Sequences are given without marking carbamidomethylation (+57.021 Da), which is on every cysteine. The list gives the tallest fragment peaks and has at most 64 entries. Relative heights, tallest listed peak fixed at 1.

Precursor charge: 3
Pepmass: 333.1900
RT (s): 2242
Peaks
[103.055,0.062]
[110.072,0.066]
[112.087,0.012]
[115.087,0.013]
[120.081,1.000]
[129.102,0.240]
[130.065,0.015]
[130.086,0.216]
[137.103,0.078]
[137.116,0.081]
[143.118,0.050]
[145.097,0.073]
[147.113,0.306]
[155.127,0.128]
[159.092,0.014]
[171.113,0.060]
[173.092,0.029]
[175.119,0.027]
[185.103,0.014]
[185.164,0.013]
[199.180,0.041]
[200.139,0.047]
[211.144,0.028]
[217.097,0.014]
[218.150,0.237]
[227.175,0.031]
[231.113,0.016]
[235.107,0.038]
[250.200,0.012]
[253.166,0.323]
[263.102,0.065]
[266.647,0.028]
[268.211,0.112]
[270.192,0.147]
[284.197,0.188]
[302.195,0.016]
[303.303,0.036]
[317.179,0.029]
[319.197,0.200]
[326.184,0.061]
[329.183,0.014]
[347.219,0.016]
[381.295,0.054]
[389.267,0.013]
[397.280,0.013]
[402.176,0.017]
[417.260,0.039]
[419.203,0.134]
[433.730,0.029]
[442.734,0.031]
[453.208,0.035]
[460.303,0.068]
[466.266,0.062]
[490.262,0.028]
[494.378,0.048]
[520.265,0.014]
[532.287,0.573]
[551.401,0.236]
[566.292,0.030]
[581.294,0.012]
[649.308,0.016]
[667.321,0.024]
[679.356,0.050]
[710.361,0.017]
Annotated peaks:
147.11: y1
218.15: y2
319.20: y3
466.27: y4
581.29: y5
442.73: y7^2
270.19: b2
417.26: b3
532.29: b4
266.65: b4^2
679.36: b5
129.10: y1-H2O
130.09: y1-NH3
200.14: y2-H2O
433.73: y7-H2O^2
253.17: b2-NH3
389.27: a3
145.10: internal TA-CO
173.09: internal TA
235.11: internal FD-CO
263.10: internal FD
419.20: internal RFD
112.09: Imm-R-NH3
120.08: Imm-F
Match: LRFDFTAK
Match confidence: 90%
Also possible: none
PTMs: none
Mass error: +8.9 ppm
Explained intensity: 68%
Backbone bonds with an ion: 7 of 7
Protein match: Alanine--tRNA ligase, cytoplasmic (AARS1, P49588)
Observed mass: 996.548 Da
Order not shown by the fragments: none

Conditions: Species sampled: Homo sapiens. The protease here was trypsin. MS/MS fragmentation: HCD.